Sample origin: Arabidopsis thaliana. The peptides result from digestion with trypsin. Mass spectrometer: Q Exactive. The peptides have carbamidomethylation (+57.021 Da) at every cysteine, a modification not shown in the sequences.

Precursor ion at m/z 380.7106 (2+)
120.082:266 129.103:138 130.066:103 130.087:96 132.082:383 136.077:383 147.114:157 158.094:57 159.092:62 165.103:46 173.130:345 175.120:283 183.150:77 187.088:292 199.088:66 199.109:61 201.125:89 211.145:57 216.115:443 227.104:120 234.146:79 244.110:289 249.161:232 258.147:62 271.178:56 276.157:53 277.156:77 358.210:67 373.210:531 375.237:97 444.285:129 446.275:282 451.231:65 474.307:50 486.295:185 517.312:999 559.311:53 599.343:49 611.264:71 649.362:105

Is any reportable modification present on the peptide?
No, none to report.

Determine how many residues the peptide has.
Residue count: 7.

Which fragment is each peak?
y5	517.312
a2	216.115
b2	244.110
y1	175.120
y4	446.275
y3	375.237
y3-NH3	358.210
W immonium	159.092
y1-NH3	158.094
y2-NH3	271.178

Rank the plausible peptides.
GWAASIR
Conf.: near certain, 98%
Not ruled out: none